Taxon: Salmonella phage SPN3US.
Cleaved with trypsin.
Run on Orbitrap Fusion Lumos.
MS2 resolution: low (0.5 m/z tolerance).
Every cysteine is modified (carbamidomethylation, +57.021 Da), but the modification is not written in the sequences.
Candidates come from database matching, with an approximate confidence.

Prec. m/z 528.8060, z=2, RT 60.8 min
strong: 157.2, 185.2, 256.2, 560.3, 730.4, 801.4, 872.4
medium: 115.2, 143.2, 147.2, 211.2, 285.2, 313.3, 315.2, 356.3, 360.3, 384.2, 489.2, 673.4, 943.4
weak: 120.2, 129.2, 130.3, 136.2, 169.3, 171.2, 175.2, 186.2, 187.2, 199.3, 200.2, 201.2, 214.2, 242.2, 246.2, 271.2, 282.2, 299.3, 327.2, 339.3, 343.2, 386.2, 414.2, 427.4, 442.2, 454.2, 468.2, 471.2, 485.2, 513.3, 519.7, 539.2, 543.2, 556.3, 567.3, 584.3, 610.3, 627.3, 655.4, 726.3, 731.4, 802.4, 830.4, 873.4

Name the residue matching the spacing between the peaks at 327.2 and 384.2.
That is a gap of 57.0, so it matches glycine (G) (residue mass 57.0).

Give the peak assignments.
mz,ion
129.2,y1-H2O
147.2,y1
157.2,a2
185.2,b2
246.2,y2
256.2,b3
299.3,a4
327.2,b4
343.2,y3-NH3
356.3,a5
360.3,y3
384.2,b5
471.2,y4-H2O
489.2,y4
543.2,y5-NH3
560.3,y5
655.4,y6-H2O
673.4,y6
730.4,y7
731.4,y7+i
801.4,y8
802.4,y8+i
872.4,y9
873.4,y9+i
943.4,y10

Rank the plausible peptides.
1. LAAAGIAENVK (confidence 99%)